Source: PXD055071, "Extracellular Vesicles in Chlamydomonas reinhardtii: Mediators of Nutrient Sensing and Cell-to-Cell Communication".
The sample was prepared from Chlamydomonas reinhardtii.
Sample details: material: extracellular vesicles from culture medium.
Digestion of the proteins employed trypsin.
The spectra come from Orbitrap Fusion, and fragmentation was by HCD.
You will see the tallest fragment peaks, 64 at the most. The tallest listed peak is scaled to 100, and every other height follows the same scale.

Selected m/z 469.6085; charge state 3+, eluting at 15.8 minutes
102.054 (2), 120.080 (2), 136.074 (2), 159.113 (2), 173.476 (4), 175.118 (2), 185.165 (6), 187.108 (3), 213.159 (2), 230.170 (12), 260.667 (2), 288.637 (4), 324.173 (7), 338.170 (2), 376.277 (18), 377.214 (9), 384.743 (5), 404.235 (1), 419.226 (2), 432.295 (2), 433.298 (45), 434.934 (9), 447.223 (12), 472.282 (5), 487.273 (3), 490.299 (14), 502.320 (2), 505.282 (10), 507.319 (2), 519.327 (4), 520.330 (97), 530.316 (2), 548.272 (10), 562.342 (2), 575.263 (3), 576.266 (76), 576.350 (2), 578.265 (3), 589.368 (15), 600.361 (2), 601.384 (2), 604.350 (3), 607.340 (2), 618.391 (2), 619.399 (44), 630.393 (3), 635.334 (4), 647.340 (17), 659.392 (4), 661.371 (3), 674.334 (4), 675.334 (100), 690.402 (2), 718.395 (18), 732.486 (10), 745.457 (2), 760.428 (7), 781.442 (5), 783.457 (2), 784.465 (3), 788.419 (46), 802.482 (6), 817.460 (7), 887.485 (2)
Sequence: [+229.1629]-GC[+57.0215]EVIVSGK[+229.1629]
Estimated probability: 0.99
Monoisotopic mass: 1405.8005 Da
Error: +2.3 ppm
Share of listed intensity explained: 74%
Bond coverage: 7 of 8
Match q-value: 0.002
Taxon: Chlamydomonas reinhardtii
Ion assignments: 102.054 = Imm-E | 159.113 = internal VS-28 | 185.165 = internal VI-28 | 187.108 = internal VS | 213.159 = internal VI | 230.170 = intact tag | 260.667 = y3^2 | 376.277 = y1 | 419.226 = a2 | 433.298 = y2 | 447.223 = b2 | 502.320 = y3-18 | 520.330 = y3 | 548.272 = a3 | 576.266 = b3 | 601.384 = y4-18 | 619.399 = y4 | 647.340 = a4 | 675.334 = b4 | 732.486 = y5 | 760.428 = a5 | 788.419 = b5 | 887.485 = b6